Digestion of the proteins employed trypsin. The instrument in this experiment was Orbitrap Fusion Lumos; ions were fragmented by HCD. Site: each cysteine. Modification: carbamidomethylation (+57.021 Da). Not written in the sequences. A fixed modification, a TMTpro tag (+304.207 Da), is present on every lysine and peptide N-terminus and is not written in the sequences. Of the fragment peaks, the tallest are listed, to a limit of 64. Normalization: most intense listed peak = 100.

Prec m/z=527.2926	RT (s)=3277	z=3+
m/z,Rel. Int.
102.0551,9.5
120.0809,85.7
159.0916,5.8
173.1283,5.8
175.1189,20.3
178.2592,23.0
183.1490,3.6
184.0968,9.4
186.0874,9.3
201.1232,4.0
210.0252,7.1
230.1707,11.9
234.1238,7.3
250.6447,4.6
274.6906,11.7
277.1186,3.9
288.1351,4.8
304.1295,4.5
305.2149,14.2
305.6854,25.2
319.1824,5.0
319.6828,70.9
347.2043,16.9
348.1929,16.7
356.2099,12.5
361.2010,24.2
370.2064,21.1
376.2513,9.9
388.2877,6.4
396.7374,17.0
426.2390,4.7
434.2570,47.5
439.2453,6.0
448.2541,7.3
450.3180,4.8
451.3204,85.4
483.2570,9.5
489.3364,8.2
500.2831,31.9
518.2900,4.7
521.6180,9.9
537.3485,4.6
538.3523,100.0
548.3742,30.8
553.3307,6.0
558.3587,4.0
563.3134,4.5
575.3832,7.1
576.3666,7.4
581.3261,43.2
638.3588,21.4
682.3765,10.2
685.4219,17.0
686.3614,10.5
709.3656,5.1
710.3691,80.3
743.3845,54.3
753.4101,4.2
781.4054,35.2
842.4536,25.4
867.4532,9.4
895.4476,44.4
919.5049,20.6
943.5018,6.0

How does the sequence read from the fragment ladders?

The precursor's neutral mass is 1578.856 Da, given m/z 527.2926 and charge 3+.

y series, read from the C-terminus, beginning at water plus a proton (19.018):
y1 451.3204: +432.3026 = K(+304.21)
y2 538.3523: +87.0319 = S
y3 685.4219: +147.0696 = F
Interval from the last y ion to the full peptide (MH+): 894.44 = an unassigned stretch

b-ion series, N-terminus onward, starting at 1.007 (a proton):
b1 434.2570: +433.2497 = E with the terminal +304.21
b2 581.3261: +147.0691 = F
b3 710.3691: +129.0430 = E
b4 781.4054: +71.0363 = A
b5 895.4476: +114.0422 = N
MH+ less water exceeds the last b ion by 666.41, corresponding to an unassigned stretch

Match = EFEANFSK, mass (calc.) = 1578.854 Da.

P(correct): 99%
Peak identities:
mz,ion
102.0551,imm E
120.0809,imm F
186.0874,int(AN)
277.1186,int(FE)
305.2149,whole tag
434.2570,b1
451.3204,y1
521.6180,prec-NH3+++
538.3523,y2
553.3307,a2
563.3134,b2-H2O
581.3261,b2
682.3765,a3
685.4219,y3
710.3691,b3
753.4101,a4
781.4054,b4
867.4532,a5
895.4476,b5